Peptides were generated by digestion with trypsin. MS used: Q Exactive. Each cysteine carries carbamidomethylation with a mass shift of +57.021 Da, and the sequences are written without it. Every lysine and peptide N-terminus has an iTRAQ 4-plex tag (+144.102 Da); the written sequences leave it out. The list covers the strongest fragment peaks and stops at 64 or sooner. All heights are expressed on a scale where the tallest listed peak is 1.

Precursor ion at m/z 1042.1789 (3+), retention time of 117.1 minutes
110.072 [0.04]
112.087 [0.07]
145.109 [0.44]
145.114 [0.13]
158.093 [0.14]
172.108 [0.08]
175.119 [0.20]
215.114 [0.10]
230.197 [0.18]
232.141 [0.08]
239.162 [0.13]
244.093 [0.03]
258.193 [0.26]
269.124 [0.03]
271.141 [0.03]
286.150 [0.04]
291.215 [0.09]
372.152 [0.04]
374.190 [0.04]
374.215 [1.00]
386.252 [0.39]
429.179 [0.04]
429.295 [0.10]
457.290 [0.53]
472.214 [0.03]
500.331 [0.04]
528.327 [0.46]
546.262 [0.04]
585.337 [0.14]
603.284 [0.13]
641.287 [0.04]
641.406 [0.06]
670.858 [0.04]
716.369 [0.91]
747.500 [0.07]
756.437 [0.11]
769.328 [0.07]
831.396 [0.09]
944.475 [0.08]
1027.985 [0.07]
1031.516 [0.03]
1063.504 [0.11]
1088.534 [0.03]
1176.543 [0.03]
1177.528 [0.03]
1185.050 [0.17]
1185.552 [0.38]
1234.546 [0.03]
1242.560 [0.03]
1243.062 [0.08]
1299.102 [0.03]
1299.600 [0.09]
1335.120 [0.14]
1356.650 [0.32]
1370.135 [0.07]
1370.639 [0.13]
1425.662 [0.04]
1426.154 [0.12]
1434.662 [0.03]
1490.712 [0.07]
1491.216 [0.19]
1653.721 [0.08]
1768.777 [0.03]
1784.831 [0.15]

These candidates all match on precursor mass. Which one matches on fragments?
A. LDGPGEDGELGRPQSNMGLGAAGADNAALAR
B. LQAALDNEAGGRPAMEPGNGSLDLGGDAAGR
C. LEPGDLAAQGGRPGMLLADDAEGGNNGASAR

Answer: B
b and y ions matched in the spectrum: 3 for A, 25 for B and 3 for C.

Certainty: confident
Peak labels: y1+ = 175.119 | y2+ = 232.141 | y4+ = 374.215 | y6+ = 546.262 | y7+ = 603.284 | y8+ = 716.369 | y9+ = 831.396 | y10+ = 944.475 | y11+ = 1031.516 | y12+ = 1088.534 | y15+ = 1356.650 | y19+ = 1784.831 | y22++ = 1027.985 | y23++ = 1063.504 | y25++ = 1185.050 | y26++ = 1242.560 | y27++ = 1299.102 | y29++ = 1370.135 | b1+ = 258.193 | b2+ = 386.252 | b3+ = 457.290 | b4+ = 528.327 | b5+ = 641.406 | b6+ = 756.437 | b12++ = 670.858 | y1-NH3+ = 158.093 | y2-NH3+ = 215.114 | y3-NH3+ = 286.150 | y5-NH3+ = 472.214 | y13-NH3+ = 1185.552 | y25-NH3++ = 1176.543 | y30-NH3++ = 1425.662 | a1+ = 230.197 | a3+ = 429.295 | a4+ = 500.331 | NE internal = 244.093 | PGN internal = 269.124 | QAA internal = 271.141 | NEAG internal = 372.152 | PAME internal = 429.179 | immonium R-NH3 = 112.087 | intact tag = 145.109 | y26++ M+1 = 1243.062 | y27++ M+1 = 1299.600 | y29++ M+1 = 1370.639 | y30-NH3++ M+1 = 1426.154